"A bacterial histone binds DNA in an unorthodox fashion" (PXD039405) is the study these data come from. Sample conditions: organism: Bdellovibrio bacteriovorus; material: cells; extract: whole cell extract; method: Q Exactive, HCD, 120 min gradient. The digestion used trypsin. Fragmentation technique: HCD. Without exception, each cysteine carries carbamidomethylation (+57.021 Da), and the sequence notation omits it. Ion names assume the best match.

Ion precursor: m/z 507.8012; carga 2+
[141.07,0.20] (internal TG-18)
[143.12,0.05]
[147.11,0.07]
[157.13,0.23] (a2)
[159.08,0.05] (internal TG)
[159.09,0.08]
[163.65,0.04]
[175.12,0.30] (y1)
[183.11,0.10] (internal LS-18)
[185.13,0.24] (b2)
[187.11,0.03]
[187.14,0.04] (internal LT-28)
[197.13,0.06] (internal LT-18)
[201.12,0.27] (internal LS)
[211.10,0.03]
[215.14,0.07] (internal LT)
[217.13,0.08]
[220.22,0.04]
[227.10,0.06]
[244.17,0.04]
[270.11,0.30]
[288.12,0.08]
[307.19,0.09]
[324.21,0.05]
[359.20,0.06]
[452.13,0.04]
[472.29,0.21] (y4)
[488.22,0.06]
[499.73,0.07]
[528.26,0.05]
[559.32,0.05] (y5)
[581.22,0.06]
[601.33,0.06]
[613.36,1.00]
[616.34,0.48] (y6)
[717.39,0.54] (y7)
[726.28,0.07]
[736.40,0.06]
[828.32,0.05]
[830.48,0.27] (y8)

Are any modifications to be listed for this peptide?
None.

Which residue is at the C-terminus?
Arginine [R].

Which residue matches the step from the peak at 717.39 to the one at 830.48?
The interval measures 113.09 and matches leucine or isoleucine (L/I), residue mass 113.08.

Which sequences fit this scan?
LALTGSPLSR
Estimated probability: 0.99